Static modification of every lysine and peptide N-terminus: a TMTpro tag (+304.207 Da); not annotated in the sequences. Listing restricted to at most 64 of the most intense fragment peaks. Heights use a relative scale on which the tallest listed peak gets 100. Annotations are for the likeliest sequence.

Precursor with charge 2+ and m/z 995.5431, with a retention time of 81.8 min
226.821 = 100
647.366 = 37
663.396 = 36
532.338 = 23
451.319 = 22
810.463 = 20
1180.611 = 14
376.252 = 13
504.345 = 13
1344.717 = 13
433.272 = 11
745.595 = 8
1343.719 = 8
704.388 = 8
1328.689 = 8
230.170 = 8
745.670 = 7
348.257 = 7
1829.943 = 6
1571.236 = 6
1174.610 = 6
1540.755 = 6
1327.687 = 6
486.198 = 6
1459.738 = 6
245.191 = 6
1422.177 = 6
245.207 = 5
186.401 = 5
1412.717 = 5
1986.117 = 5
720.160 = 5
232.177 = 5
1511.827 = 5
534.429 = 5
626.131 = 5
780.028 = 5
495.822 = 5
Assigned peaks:
  451.319 y1
  663.396 y3
  810.463 y4
  1343.719 y9
  376.252 b1
  433.272 b2
  532.338 b3
  647.366 b4
  704.388 b5
  1180.611 b9
  1327.687 b10
  348.257 a1
  504.345 a3
  1328.689 b10 M+1
  1344.717 y9 M+1
Putative peptide: AGVDGLFTDFPDK (99%)
Formula: C79[13C]14H142N16[15N]4O27; Theoretical neutral mass: 1989.0704 Da; Bonds covered: 8 of 12; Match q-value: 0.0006; Order taken from the database: L6-D9, P11-D12

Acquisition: enzyme=trypsin. The data come from Orbitrap Fusion Lumos.